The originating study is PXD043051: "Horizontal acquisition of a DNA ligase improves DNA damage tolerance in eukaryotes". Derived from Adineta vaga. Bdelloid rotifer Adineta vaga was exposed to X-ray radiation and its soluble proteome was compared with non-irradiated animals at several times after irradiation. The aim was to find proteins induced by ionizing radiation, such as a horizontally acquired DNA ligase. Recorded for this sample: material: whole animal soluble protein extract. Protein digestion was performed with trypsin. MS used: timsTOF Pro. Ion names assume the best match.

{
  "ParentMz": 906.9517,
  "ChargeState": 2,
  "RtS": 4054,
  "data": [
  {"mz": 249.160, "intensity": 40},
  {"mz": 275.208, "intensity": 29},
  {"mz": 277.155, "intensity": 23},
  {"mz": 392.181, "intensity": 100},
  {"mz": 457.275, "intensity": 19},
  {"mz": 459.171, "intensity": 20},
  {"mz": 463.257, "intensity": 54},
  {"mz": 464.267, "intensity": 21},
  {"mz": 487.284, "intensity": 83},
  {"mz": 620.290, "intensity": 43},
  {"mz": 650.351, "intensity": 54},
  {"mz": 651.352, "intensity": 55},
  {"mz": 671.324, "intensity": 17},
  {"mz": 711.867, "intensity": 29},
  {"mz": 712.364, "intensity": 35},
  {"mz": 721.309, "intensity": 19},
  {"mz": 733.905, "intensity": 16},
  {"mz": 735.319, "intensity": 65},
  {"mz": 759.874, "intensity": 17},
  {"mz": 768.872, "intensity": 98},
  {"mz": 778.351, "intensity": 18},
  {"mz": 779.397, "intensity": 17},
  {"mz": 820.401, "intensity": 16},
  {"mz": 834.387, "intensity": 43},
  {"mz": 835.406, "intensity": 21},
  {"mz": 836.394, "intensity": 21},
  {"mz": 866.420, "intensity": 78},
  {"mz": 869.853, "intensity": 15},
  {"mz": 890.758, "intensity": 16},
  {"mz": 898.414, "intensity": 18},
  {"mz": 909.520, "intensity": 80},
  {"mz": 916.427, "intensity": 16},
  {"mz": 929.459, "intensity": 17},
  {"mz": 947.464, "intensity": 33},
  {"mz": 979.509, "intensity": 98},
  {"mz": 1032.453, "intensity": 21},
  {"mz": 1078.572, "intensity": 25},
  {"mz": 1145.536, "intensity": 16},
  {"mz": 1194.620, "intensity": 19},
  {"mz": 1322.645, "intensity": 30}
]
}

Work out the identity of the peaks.
275.208 -> y2 +KK | 487.284 -> y4 +PD | 650.351 -> y5 +Y | 779.397 -> y6 +E | 866.420 -> y7 +S | 979.509 -> y8 +L | 1078.572 -> y9 +V | 1322.645 -> y11 +ED | 768.872 -> y13++ +DV | 277.155 -> b2 +YL | 392.181 -> b3 +D | 620.290 -> b5 +VE | 735.319 -> b6 +D | 834.387 -> b7 +V | 947.464 -> b8 +L | 759.874 -> y13-H2O++ | 929.459 -> b8-H2O | 1145.536 -> b10-H2O | 249.160 -> a2 | 459.171 -> internal DVED

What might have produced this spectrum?
YLDVEDVLSEYPDKK (confident)

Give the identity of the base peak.
You are looking at b3 at m/z 392.181, which corresponds to the first 3 residues (YLD), charge 1+.

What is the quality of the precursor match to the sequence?
Theoretical m/z 906.9487; mass error +3.3 ppm.

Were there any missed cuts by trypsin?
It contains 1, located after K14.

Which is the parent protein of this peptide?
Calponin-homology (CH) domain-containing protein (EDS130_LOCUS3262, A0A813QMT8, Adineta ricciae), residues 279 to 293; it is shared, with other genes numbering 8.